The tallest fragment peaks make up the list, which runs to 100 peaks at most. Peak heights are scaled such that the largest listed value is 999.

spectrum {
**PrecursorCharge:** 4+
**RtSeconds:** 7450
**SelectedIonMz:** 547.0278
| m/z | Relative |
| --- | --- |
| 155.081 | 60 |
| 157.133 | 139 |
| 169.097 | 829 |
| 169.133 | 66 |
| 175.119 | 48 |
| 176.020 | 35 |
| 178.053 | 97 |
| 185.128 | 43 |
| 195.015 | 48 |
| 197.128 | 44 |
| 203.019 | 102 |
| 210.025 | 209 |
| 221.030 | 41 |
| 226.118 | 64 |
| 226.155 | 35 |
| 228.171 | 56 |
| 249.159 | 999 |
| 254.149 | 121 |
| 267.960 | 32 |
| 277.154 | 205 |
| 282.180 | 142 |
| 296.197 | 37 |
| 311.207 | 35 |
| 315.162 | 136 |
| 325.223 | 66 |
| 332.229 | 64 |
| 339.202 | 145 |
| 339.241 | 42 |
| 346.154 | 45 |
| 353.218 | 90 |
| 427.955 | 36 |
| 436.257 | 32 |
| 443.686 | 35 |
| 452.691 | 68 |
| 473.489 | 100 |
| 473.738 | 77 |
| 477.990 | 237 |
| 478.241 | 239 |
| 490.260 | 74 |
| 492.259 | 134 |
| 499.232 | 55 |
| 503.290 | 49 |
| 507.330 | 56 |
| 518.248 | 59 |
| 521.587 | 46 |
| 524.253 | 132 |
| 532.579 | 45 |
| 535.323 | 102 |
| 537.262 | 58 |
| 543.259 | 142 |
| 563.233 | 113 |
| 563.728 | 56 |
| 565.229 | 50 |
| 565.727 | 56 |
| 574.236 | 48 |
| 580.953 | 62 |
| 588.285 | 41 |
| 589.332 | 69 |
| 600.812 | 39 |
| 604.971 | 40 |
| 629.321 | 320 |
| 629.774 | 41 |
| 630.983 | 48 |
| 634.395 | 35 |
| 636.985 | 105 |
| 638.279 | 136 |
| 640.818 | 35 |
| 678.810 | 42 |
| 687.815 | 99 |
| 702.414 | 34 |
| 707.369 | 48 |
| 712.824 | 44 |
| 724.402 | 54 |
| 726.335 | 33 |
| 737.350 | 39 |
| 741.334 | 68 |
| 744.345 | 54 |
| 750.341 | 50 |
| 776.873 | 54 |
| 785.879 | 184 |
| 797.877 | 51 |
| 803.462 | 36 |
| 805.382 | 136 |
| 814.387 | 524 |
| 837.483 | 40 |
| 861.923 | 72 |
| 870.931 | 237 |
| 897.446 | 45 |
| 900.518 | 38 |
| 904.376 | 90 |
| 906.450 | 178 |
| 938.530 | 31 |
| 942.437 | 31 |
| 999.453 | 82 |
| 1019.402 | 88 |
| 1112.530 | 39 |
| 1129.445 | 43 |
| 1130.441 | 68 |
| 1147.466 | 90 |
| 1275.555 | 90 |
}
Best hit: YLPAIGPVVKQDC(cam)N(deam)HC(cam)GKK
Certainty: 99%
Other contenders: none in contention
Precursor mass error: +0.1 ppm; Intensity explained: 73%; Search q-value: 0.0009; Measured neutral mass: 2184.082 Da; Residues the ladder does not order: Y1-L2, G17-K19
Ions assigned:
332.229 → y3
492.259 → y4
629.321 → y5
315.162 → y5++
744.345 → y6
904.376 → y7
452.691 → y7++
1019.402 → y8
1147.466 → y9
574.236 → y9++
1275.555 → y10
638.279 → y10++
687.815 → y11++
737.350 → y12++
785.879 → y13++
524.253 → y13+++
814.387 → y14++
543.259 → y14+++
870.931 → y15++
580.953 → y15+++
906.450 → y16++
636.985 → y17+++
477.990 → y17++++
277.154 → b2
1129.445 → y9-H2O
1130.441 → y9-NH3
565.229 → y9-H2O++
565.727 → y9-NH3++
629.774 → y10-NH3++
678.810 → y11-H2O++
776.873 → y13-H2O++
805.382 → y14-H2O++
861.923 → y15-H2O++
897.446 → y16-H2O++
249.159 → a2
155.081 → GP internal
157.133 → AI-CO internal
169.097 → PA internal
169.133 → PV-CO internal
185.128 → AI internal
197.128 → PV internal
228.171 → VK internal
254.149 → GPV internal
282.180 → LPA internal
296.197 → PVV internal
339.202 → PAIG internal
346.154 → C(cam)GK internal
353.218 → GPVV internal
436.257 → PAIGP internal
535.323 → PAIGPV internal
478.241 → y17++++ isotope

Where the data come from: For digestion, trypsin was used. Measurements were performed with Q Exactive as the instrument.